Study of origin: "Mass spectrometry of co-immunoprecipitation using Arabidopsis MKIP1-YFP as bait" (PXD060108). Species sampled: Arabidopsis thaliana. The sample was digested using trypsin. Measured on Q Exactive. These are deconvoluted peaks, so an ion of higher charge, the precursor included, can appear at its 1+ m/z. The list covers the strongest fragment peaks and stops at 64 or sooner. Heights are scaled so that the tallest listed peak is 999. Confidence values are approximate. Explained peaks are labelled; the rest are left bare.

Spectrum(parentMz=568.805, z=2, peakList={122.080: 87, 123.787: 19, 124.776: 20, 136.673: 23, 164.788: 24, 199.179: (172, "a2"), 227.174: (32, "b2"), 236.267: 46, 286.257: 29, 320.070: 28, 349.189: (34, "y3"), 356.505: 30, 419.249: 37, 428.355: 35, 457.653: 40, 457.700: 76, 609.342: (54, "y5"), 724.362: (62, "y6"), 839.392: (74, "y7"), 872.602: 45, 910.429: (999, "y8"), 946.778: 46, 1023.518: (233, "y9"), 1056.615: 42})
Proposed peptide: LLADDLFMAK (0.99)
Mods: none
Theoretical neutral mass: 1135.5947 Da
Matched intensity: 73%
Backbone bonds with an ion: 6 of 9
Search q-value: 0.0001
Observed mass: 1135.595 Da
Order not shown by the fragments: L6-F7, M8-K10